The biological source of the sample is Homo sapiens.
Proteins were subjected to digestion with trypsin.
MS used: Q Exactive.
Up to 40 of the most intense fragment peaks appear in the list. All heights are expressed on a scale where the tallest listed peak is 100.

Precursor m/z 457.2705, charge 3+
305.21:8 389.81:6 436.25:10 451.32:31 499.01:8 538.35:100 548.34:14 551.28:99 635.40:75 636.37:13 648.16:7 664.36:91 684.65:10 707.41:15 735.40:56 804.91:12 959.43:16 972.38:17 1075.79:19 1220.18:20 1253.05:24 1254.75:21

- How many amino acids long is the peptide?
  7 amino acid residues.

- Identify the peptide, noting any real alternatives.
  * [+304.2071]-MDLAPSK[+304.2071] (secure, 99%)

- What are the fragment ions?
  305.21 (cleaved tag) | 436.25 (b1) | 451.32 (y1) | 538.35 (y2) | 551.28 (b2) | 635.40 (y3) | 636.37 (a3) | 664.36 (b3) | 707.41 (a4) | 735.40 (b4)

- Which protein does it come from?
  Microtubule-associated protein 4 (MAP4, P27816), residues 362 to 368.

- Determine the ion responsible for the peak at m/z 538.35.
  The ion y2 accounts for m/z 538.35: the last 2 residues (SK), charge 1+.